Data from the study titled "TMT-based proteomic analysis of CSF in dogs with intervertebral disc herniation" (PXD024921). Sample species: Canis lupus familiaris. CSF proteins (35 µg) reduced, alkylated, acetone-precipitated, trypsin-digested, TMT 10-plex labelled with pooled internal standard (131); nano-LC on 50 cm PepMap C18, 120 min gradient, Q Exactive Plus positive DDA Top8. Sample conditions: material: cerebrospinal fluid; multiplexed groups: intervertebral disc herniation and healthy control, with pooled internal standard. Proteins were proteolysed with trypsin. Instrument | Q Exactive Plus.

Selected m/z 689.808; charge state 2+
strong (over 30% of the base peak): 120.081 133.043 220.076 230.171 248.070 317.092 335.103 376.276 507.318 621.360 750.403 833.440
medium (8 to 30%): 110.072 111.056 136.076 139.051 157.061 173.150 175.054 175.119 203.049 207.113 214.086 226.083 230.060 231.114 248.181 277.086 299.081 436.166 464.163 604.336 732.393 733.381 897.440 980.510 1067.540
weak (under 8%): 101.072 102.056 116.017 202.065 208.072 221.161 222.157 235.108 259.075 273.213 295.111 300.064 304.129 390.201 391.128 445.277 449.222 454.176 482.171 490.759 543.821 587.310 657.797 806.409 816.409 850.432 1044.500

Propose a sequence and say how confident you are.
1) C(+57.02)SSFM(+15.99)ENMK(+229.16) (secure)

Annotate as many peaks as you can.
y1 (376.276) | y2 (507.318) | y3 (621.360) | y4 (750.403) | y5 (897.440) | y5^2+ (449.222) | y6 (1044.500) | b2 (248.070) | b3 (335.103) | b4 (482.171) | y3-17 (604.336) | y4-18 (732.393) | y4-17 (733.381) | y5-64 (833.440) | y6-64 (980.510) | y7-64 (1067.540) | b2-18 (230.060) | b3-18 (317.092) | b4-18 (464.163) | a1 (133.043) | a2 (220.076) | a4 (454.176) | int. SF-28 (207.113) | int. SF (235.108) | int. M(+15.99)E-18 (259.075) | int. M(+15.99)E (277.086) | int. FM(+15.99) (295.111) | int. M(+15.99)EN (391.128) | imm(E) (102.056) | imm(F) (120.081) | tag ion (230.171)

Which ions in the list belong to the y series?
y1, y2, y3, y4, y5 and y6.

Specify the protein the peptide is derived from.
Serotransferrin (INHCA, A0A8C0TKF4), residues 90 to 98; number of other genes with the same peptide: 1.

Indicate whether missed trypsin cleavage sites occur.
None present.

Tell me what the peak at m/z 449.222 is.
The peak at m/z 449.222 is y5^2+: the last 5 residues (MENMK), charge 2+.